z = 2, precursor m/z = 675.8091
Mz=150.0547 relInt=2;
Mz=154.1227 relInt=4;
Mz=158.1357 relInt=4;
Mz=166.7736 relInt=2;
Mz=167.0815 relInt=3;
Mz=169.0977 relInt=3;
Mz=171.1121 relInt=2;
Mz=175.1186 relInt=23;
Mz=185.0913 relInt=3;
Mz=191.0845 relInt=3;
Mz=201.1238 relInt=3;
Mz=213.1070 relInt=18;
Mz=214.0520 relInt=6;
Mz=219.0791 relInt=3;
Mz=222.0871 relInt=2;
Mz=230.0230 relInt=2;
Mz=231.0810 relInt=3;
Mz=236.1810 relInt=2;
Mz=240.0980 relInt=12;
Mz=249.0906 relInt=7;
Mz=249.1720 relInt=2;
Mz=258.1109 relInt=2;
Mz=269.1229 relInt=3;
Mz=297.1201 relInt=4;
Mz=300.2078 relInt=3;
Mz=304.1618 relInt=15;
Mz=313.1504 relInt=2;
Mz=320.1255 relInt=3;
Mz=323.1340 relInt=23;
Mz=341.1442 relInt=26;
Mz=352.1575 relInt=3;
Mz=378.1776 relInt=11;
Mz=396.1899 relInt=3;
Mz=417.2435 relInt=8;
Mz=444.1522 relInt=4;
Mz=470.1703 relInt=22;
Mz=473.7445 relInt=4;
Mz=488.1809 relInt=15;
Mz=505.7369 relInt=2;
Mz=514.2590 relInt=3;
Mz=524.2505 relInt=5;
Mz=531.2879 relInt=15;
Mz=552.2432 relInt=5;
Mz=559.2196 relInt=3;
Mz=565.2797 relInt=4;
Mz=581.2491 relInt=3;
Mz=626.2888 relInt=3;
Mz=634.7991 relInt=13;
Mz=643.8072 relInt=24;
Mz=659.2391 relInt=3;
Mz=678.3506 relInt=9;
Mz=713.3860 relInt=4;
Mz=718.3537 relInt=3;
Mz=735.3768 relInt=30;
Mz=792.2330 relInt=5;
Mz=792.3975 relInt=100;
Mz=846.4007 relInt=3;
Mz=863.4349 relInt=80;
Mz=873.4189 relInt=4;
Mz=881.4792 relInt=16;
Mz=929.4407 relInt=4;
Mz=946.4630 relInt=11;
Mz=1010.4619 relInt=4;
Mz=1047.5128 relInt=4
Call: [-17.0265]-QQTM[+15.9949]AGGFNIER, confident
PTMs: cyclisation to pyroglutamate on the N-terminus and oxidation on M4
Elemental formula: C56H87N17O20S
Calculated monoisotopic mass: 1349.6034 Da
Bonds covered: 10 of 11
Residues whose order the peaks leave open: Q1-Q2
Fragment annotation:
175.12,y1
191.08,internal M[+15.9949]A-CO
219.08,internal M[+15.9949]A
222.09,b2-H2O
231.08,internal TM[+15.9949]-H2O
240.10,b2
249.09,internal TM[+15.9949]
304.16,y2
313.15,a3
320.13,internal TM[+15.9949]A
323.13,b3-H2O
341.14,b3
417.24,y3
470.17,b4-H2O
488.18,b4
505.74,y9 2+
514.26,y4-NH3
531.29,y4
552.24,b6-CH4SO
559.22,b5
643.81,precursor-CH4SO 2+
678.35,y5
718.35,y6-NH3
735.38,y6
792.40,y7
846.40,y8-NH3
863.43,y8
1010.46,y9
1047.51,y10-CH4SO

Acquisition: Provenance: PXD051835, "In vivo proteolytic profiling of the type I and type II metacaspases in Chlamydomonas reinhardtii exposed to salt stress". The sample derives from Chlamydomonas reinhardtii. enzyme=trypsin. Spectrometer: Q Exactive HF.